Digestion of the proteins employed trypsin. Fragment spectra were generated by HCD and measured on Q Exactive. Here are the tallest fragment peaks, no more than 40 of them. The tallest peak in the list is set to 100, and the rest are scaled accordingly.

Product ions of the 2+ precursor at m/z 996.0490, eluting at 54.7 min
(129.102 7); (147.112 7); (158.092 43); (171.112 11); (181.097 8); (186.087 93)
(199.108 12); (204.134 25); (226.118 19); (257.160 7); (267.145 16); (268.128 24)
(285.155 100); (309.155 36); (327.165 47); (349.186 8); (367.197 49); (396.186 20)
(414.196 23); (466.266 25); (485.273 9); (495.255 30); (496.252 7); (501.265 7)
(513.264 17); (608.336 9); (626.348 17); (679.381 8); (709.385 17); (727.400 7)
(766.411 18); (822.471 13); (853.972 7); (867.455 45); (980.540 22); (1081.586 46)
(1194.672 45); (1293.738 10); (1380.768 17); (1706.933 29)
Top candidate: NAVPTQSVLTITSNVVYGK
Confidence in the match: 99%
Other candidates: nothing close
PTMs: none | Formula: C88H147N23O29 | Calculated mass: 1990.0735 Da | Share of listed intensity explained: 86% | Backbone bonds with an ion: 14 of 18 | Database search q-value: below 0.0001 | Observed mass: 1990.083 Da
Identified fragments: 285.155 b3, 186.087 b2, 367.197 y3, 327.165 PTQ internal, 1081.586 y10, 1194.672 y11, 867.455 y8, 158.092 a2, 309.155 PTQ-H2O internal, 1706.933 y16, 204.134 y2, 466.266 y4, 268.128 b3-NH3, 414.196 PTQS internal, 980.540 y9, 766.411 y7, 1380.768 y13, 626.348 PTQSVL internal, 513.264 PTQSV internal, 267.145 b3-H2O, 199.108 PT internal, 171.112 AV internal, 1293.738 y12, 349.186 y3-H2O, 679.381 y6, 181.097 PT-H2O internal, 129.102 y1-H2O, 147.112 y1, 257.160 a3, 853.972 y16^2+